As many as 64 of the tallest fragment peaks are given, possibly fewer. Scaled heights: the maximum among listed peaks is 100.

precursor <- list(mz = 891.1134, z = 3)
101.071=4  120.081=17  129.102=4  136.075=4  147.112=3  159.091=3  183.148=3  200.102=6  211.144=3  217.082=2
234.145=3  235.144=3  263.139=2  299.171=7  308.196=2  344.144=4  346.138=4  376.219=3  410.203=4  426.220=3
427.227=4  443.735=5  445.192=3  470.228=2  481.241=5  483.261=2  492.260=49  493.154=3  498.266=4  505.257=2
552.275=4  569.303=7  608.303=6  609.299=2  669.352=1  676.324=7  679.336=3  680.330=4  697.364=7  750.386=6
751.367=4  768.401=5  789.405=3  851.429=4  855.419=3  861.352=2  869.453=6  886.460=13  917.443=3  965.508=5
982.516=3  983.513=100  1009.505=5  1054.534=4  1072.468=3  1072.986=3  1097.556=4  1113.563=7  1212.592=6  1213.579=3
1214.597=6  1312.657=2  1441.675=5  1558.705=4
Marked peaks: y_1+ = 147.11; y_2+ = 234.15; y_4+ = 376.22; y_7+ = 676.32; y_8+ = 789.41; y_9+ = 886.46; y_9++ = 443.74; y_10+ = 983.51; y_10++ = 492.26; b_2+ = 200.10; b_3+ = 299.17; b_4+ = 427.23; b_5+ = 498.27; b_6+ = 569.30; b_7+ = 697.36; b_8+ = 768.40; b_9+ = 869.45; b_11+ = 1097.56; b_12+ = 1212.59; y_1-H2O+ = 129.10; b_4-NH3+ = 410.20; b_5-NH3+ = 481.24; b_6-NH3+ = 552.28; b_7-NH3+ = 680.33; b_8-H2O+ = 750.39; b_8-NH3+ = 751.37; b_9-H2O+ = 851.43; b_10-NH3+ = 965.51; b_15-NH3+ = 1558.71; a_1+ = 101.07; internal-LP-CO = 183.15; internal-LP = 211.14; internal-DT = 217.08; internal-LPP = 308.20; internal-LDD = 344.14; internal-TLDD = 445.19; internal-DDFD = 493.15; internal-PPLGQD = 608.30; imm F = 120.08
Interpretation: QAVQAAQATLDDFDTLPPLGQDAASK
Conf.: very high
Other candidates: nothing close
PTMs: none
Calculated monoisotopic mass: 2670.3137 Da
Mass error: +1.8 ppm
Bond coverage: 17 of 25
Taxon: Homo sapiens
Measured neutral mass: 2670.318 Da
Stretches of unproven order: Q1-A2, L10-D11, F13-L16, G20-D22

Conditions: Origin (species): Homo sapiens. Sample details: fraction: 04. Peptide fragmentation: HCD.